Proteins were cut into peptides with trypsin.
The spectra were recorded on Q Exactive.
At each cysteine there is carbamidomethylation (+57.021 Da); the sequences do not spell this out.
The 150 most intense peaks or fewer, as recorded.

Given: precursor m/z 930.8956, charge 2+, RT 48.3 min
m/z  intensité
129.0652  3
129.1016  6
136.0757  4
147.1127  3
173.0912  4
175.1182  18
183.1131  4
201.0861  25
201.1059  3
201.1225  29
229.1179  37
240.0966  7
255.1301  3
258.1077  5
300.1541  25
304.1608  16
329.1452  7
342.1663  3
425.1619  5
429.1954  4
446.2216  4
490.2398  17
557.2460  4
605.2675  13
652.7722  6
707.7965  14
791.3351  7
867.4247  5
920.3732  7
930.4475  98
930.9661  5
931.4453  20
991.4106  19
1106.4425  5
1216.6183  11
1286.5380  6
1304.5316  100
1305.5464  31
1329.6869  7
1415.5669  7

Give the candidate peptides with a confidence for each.
1. DLAEQPTDAEADDWER - 99%

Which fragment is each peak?
y11 1304.5316, b2 229.1179, y11 13C 1305.5464, a2 201.1225, b3 300.1541, internal-AE 201.0861, y8 991.4106, y1 175.1182, y3 490.2398, y2 304.1608, y12-H2O 2+ 707.7965, y4 605.2675, internal-EQ-H2O 240.0966, internal-AEQ 329.1452, y6 791.3351, y12-NH3 1415.5669, y7 920.3732, y11-H2O 1286.5380, y11 2+ 652.7722, internal-EQ 258.1077, y9 1106.4425, b4 429.1954, internal-AE-CO 173.0912

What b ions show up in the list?
b2, b3 and b4.

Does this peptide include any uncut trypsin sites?
There are none.

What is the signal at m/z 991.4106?
m/z 991.4106 is identified as y8, representing the last 8 residues (AEADDWER), charge 1+.

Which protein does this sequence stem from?
Uncharacterized protein (PANT1444_LOCUS21898, A0A7S0I6E4), residues 310 to 325.